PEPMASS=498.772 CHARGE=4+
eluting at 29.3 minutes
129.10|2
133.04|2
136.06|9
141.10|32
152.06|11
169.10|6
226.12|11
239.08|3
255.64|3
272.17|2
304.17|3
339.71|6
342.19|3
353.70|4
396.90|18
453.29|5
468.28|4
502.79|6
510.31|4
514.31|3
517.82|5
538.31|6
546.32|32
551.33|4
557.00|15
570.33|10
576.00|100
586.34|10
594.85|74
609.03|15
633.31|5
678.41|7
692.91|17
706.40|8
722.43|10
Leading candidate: S[Phospho]VGQRPVPGVGRPKPQPR, probability 99%
Elemental formula: C83H143N30O25P; Theoretical neutral mass: 1991.0578 Da; Matched intensity: 76%; Protein: Unconventional myosin-If (MYO1F, O00160); Organism: Homo sapiens; Stretches of unproven order: P6-V7, G11-R12, P13-Q16, P17-R18
Identified fragments: 272.17 [y2] | 722.43 [y6] | 468.28 [y8 2+] | 517.82 [y9 2+] | 546.32 [y10 2+] | 594.85 [y11 2+] | 396.90 [y11 3+] | 692.91 [y13 2+] | 514.31 [y14 3+] | 557.00 [y15 3+] | 576.00 [y16 3+] | 609.03 [y17 3+] | 586.34 [y11-NH3 2+] | 169.10 [b2-H3PO4] | 226.12 [b3-H3PO4] | 255.64 [b5-H3PO4 2+] | 304.17 [b6-H3PO4 2+] | 706.40 [b7-H3PO4] | 353.70 [b7-H3PO4 2+] | 239.08 [a2] | 342.19 [int GQR]

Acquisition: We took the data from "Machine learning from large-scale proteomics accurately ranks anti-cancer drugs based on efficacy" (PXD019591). Sample organism: Homo sapiens. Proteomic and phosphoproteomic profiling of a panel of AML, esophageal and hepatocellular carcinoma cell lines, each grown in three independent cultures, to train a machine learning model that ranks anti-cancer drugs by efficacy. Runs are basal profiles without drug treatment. Conditions of this sample: material: cancer cell line. Digestion of the proteins employed trypsin. The mass spectrometer used for acquisition was Q Exactive Plus.